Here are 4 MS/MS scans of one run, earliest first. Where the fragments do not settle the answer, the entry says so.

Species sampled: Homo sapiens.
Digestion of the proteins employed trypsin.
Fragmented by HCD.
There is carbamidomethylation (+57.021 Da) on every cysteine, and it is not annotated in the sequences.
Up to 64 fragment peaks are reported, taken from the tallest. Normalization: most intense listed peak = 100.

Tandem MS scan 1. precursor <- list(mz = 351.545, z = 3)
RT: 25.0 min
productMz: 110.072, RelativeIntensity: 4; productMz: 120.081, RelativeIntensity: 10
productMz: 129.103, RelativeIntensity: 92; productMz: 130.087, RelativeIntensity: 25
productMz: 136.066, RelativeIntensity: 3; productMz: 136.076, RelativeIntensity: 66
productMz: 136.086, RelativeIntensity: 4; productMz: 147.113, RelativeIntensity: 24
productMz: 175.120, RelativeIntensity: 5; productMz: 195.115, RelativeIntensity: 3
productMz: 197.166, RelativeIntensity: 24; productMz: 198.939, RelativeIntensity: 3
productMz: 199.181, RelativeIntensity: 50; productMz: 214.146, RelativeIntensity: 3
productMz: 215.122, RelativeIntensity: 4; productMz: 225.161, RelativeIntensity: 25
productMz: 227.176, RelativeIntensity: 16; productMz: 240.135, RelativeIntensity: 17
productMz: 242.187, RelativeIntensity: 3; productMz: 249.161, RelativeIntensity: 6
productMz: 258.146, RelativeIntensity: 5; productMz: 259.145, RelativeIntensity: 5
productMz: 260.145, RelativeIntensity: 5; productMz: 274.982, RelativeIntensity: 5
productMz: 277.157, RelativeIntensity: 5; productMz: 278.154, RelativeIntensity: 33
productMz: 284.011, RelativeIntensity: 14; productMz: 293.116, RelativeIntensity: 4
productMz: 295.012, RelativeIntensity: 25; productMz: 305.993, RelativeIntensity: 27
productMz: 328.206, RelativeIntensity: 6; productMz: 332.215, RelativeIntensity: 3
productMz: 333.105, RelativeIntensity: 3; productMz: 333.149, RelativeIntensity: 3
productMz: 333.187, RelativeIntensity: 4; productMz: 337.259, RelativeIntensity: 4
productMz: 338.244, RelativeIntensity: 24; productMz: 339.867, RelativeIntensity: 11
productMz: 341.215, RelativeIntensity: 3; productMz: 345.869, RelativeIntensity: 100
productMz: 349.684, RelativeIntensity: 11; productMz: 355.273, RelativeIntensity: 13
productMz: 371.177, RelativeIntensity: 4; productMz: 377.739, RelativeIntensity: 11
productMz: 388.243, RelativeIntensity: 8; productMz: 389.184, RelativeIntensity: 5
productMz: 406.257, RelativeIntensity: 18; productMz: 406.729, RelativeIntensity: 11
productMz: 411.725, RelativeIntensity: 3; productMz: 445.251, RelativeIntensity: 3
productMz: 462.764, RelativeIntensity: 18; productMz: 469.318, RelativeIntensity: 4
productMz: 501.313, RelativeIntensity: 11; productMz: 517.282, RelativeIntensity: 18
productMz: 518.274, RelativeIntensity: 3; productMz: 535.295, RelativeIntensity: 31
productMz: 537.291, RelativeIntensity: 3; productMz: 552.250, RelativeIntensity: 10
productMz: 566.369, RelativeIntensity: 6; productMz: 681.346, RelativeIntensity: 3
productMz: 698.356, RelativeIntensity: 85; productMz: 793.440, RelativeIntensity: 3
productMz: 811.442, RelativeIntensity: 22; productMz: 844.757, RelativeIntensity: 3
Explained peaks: 345.869 (precursor-NH3+++), 129.103 (y1-H2O), 698.356 (y5), 136.076 (imm Y), 199.181 (int(LL-CO)), 278.154 (y2), 535.295 (y4), 225.161 (b2-NH3), 130.087 (y1-NH3), 147.113 (y1), 338.244 (b3-NH3), 811.442 (y6), 517.282 (y4-H2O), 462.764 (y7++), 240.135 (int(EK-H2O)), 227.176 (int(LL)), 355.273 (b3), 349.684 (y5++), 501.313 (b4-NH3), 552.250 (int(YEKM)), 388.243 (b6++), 249.161 (int(LY-CO)), 277.157 (int(LY)), 260.145 (y2-H2O), 259.145 (y4-H2O++), 258.146 (int(EK)), 389.184 (int(EKM)), 293.116 (int(YE)), 371.177 (int(EKM-H2O)), 337.259 (b3-H2O), 793.440 (y6-H2O), 518.274 (y4-NH3), 242.187 (b2), 445.251 (b7-NH3++), 195.115 (y3-NH3++)
Peptide call: KLLYEKMK 0.99
Theoretical neutral mass: 1051.6100 Da | Share of listed intensity explained: 77% | Observed mass: 1051.613 Da | Stretches of unproven order: E5-K6

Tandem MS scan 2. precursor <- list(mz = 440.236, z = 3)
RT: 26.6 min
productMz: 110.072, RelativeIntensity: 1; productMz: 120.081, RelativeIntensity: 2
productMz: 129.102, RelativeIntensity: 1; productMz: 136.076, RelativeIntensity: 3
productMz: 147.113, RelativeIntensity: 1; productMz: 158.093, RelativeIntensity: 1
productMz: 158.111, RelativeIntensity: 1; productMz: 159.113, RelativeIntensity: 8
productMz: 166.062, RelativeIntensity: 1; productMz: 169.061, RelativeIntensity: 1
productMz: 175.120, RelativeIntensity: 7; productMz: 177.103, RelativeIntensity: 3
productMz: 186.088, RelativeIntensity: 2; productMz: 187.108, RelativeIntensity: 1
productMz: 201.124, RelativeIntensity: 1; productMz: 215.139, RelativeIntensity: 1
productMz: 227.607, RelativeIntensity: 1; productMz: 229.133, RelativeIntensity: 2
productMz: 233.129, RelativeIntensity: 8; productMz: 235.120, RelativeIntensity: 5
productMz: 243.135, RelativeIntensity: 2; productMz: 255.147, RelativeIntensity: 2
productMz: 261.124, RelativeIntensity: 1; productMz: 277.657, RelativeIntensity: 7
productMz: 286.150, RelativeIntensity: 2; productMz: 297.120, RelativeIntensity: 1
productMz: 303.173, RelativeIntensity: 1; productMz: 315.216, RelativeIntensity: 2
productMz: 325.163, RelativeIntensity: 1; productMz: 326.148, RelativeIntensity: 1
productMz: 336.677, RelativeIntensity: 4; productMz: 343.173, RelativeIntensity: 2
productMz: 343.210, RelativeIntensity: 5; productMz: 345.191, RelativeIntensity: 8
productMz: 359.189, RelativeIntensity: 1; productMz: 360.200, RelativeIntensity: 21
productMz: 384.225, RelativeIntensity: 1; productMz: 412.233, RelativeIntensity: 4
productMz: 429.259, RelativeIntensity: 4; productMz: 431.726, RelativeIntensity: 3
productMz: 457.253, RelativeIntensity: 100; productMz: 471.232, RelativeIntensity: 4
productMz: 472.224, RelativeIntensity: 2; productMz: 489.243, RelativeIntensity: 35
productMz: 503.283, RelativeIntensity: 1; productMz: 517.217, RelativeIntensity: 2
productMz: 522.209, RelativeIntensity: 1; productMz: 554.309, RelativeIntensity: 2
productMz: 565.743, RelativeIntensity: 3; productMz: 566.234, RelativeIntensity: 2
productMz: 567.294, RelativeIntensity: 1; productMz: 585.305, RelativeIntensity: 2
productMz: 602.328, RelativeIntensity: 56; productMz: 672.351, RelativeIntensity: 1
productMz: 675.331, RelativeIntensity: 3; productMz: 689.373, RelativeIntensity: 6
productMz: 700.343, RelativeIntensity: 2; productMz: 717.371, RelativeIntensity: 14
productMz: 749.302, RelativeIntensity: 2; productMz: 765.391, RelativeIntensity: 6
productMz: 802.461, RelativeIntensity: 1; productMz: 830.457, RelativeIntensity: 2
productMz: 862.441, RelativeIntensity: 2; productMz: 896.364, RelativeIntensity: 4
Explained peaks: 457.253 (b4), 602.328 (y5), 489.243 (y4), 360.200 (y3), 717.371 (b6), 159.113 (int(SV-CO)), 233.129 (int(PY-CO)), 277.657 (b5++), 175.120 (y1), 765.391 (y6), 689.373 (a6), 343.210 (b3), 471.232 (y4-H2O), 429.259 (a4), 136.076 (imm Y), 431.726 (y7++), 554.309 (b5), 229.133 (b4++), 700.343 (b6-NH3), 585.305 (y5-NH3), 830.457 (b7), 315.216 (a3), 862.441 (y7), 186.088 (int(GQ)), 343.173 (y3-NH3), 286.150 (y2-NH3), 243.135 (int(LQ(deam))), 802.461 (a7), 261.124 (int(PY)), 215.139 (int(LQ(deam)-CO)), 359.189 (b6++), 158.093 (y1-NH3), 187.108 (int(SV))
Peptide call: RSVNPYLQ(deam)GQR 0.99
Theoretical neutral mass: 1317.6789 Da | Share of listed intensity explained: 83% | Observed mass: 1317.686 Da | Stretches of unproven order: R1-V3, G9-Q10

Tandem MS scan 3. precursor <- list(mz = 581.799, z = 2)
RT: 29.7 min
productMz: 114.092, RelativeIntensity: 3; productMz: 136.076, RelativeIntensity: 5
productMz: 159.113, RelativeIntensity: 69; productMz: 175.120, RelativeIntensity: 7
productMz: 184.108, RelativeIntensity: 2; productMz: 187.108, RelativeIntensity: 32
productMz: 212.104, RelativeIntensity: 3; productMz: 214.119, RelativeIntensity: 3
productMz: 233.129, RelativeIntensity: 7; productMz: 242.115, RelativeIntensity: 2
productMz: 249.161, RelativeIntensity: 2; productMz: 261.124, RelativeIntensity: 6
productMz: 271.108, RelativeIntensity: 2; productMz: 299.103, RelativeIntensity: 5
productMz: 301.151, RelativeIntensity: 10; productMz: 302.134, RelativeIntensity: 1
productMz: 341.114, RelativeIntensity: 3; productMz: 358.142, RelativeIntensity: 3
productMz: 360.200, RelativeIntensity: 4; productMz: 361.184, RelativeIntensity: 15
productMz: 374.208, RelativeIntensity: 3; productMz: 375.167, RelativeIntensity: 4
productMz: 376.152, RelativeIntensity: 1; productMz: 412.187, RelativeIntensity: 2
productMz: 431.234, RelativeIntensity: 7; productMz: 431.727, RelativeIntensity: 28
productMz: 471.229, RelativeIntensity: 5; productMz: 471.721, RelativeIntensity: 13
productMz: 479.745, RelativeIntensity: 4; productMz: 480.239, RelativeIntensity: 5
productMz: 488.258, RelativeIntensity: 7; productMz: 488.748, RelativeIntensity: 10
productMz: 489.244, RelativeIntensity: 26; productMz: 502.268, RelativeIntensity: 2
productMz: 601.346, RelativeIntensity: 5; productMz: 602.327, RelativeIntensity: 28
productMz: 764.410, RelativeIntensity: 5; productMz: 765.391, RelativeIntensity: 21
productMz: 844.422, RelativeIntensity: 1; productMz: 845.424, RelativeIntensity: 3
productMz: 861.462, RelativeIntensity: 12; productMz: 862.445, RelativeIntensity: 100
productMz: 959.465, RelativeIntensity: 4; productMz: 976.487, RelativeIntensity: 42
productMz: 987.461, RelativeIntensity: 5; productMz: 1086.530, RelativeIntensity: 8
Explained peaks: 862.445 (y7), 159.113 (a2), 976.487 (y8), 187.108 (b2), 431.727 (y7++), 602.327 (y5), 489.244 (y4), 765.391 (y6), 361.184 (y3), 488.748 (y8++), 301.151 (b3), 233.129 (int(PY-CO)), 175.120 (y1), 261.124 (int(PY)), 136.076 (imm Y), 471.229 (y4-H2O), 480.239 (y8-NH3++), 375.167 (int(NPY)), 959.465 (y8-NH3), 845.424 (y7-NH3), 214.119 (int(VN)), 374.208 (int(PYL)), 212.104 (int(NP)), 502.268 (int(PYLQ)), 184.108 (int(NP-CO))
Peptide call: SVNPYLQGQ(deam)R 0.60; SVNPYLQ(deam)GQR 0.35
The site of the modification is ambiguous.
Observed mass: 1161.583 Da

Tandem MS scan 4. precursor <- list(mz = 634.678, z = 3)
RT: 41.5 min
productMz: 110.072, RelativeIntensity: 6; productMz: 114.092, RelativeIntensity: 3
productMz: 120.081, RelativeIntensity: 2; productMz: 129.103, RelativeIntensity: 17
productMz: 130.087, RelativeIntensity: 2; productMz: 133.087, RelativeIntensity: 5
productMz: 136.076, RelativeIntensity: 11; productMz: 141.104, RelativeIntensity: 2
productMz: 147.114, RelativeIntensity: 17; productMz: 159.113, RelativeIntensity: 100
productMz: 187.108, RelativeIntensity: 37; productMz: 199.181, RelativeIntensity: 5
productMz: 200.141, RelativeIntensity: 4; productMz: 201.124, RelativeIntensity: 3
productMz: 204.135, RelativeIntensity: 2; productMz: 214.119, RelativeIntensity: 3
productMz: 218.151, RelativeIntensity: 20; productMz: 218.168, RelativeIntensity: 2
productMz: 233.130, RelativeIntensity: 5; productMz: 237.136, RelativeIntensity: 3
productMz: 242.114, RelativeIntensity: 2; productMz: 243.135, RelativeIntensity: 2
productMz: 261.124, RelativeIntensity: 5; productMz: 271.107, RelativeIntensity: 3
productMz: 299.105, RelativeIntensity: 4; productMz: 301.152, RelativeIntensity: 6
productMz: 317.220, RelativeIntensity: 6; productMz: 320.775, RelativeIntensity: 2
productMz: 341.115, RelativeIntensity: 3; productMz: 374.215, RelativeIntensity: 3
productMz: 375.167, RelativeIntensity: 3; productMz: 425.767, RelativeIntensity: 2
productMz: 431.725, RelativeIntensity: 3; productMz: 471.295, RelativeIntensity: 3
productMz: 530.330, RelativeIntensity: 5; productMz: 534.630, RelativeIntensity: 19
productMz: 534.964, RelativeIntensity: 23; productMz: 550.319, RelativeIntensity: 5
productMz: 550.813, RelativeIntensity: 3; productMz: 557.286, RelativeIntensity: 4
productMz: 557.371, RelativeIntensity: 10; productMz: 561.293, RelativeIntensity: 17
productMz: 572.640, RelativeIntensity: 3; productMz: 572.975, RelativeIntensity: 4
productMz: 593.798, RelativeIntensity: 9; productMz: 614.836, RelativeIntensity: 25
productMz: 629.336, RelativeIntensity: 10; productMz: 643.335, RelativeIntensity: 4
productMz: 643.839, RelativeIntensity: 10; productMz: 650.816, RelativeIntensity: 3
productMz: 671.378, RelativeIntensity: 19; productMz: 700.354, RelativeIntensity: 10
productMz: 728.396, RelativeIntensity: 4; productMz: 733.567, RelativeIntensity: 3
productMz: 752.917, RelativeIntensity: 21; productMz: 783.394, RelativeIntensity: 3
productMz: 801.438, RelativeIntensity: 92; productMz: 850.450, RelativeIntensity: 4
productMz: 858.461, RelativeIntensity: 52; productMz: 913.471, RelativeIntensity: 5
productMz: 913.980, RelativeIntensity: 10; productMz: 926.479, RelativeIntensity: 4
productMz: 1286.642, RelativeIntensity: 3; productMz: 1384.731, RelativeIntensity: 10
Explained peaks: 159.113 (y3++), 801.438 (y14++), 858.461 (y15++), 187.108 (b2), 614.836 (y11++), 534.964 (y14+++ isotope), 752.917 (y13++), 218.151 (y2), 534.630 (y14+++), 671.378 (y12++), 129.103 (y1-H2O), 147.114 (y1), 136.076 (imm Y), 629.336 (b11++), 317.220 (y3), 301.152 (b3), 530.330 (y5), 261.124 (int(PY)), 233.130 (int(PY-CO)), 550.319 (y10++), 200.141 (y2-H2O), 572.975 (y15+++ isotope), 375.167 (int(NPY)), 572.640 (y15+++), 201.124 (y2-NH3), 214.119 (int(VN)), 243.135 (int(LQ(deam))), 130.087 (y1-NH3)
Peptide call: SVNPYLQ(deam)GQRLDNVVAK 0.80; SVNPYLQGQ(deam)RLDNVVAK 0.15
The site of the modification is ambiguous.
Observed mass: 1901.012 Da